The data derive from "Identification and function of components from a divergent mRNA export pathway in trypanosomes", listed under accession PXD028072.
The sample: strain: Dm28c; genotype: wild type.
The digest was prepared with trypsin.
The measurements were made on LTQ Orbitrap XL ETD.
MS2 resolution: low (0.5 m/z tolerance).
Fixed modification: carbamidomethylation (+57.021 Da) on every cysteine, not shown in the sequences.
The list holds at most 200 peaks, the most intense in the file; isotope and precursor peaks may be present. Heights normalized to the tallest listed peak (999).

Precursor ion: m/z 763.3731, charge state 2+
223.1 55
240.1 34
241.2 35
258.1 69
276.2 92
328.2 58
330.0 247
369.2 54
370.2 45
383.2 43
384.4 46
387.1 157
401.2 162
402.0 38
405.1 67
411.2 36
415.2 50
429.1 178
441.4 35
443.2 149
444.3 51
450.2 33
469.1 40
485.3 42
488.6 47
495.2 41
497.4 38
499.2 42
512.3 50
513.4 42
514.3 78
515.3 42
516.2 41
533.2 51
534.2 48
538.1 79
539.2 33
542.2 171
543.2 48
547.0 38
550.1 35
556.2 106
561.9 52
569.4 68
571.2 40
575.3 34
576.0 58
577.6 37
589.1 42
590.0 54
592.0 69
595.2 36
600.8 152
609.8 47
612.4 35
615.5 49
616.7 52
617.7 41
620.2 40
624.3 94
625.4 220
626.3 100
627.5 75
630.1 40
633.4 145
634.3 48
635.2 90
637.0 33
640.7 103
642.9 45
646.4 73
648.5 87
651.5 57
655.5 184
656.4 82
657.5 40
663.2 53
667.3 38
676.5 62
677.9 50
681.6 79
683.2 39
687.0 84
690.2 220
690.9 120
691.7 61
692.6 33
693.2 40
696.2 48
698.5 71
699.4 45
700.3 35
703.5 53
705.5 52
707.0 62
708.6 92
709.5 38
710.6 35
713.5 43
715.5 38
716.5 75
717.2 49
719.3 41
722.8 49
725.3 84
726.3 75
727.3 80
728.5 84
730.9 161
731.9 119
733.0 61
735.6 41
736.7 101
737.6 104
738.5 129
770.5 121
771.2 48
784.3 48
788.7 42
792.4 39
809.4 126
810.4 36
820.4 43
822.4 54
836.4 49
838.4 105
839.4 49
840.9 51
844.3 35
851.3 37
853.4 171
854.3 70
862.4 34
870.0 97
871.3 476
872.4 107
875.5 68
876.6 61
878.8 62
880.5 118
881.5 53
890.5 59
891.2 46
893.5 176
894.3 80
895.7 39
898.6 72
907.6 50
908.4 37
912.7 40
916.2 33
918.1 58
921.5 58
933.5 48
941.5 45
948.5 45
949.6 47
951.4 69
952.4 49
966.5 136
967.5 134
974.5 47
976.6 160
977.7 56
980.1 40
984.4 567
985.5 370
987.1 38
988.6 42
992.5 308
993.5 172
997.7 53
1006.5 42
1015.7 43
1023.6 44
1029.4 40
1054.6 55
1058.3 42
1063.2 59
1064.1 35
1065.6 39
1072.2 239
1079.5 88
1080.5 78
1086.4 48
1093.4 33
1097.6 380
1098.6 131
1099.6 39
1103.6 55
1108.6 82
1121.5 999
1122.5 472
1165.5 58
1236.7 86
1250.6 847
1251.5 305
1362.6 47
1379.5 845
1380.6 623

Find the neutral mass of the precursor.
1524.732 Da. Working: subtract the proton mass 1.00728 from the m/z, then multiply by 2.

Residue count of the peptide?
Number of residues: 13.

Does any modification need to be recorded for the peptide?
No, there is none to report.

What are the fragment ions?
* 276.2 = y2 +EQ
* 405.1 = y3 +E
* 633.4 = y5 +VE
* 871.3 = y7 +TH
* 984.4 = y8 +L
* 1097.6 = y9 +I
* 330.0 = b3 +VDD
* 429.1 = b4 +V
* 542.2 = b5 +I
* 893.5 = b8 +LTH
* 992.5 = b9 +V
* 1121.5 = b10 +E
* 1250.6 = b11 +E
* 1379.5 = b12 +E
* 258.1 = y2-H2O
* 387.1 = y3-H2O
* 1079.5 = y9-H2O
* 411.2 = b4-H2O
* 875.5 = b8-H2O
* 1103.6 = b10-H2O
* 401.2 = a4
* 543.2 = b5 13C
* 634.3 = y5 13C
* 872.4 = y7 13C
* 894.3 = b8 13C
* 985.5 = y8 13C
* 993.5 = b9 13C
* 1098.6 = y9 13C
* 1122.5 = b10 13C
* 1251.5 = b11 13C
* 1380.6 = b12 13C

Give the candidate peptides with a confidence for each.
VDDVILTHVEEEQ
Assignment confidence: secure

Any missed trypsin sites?
No missed cleavages.

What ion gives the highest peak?
The peak at m/z 1121.5 is the ion b10, which here means the first 10 residues (VDDVILTHVE), charge 1+.

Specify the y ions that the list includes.
y2, y3, y5, y7, y8 and y9.

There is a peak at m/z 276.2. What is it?
That's y2 at m/z 276.2, in other words the last 2 residues (EQ), charge 1+.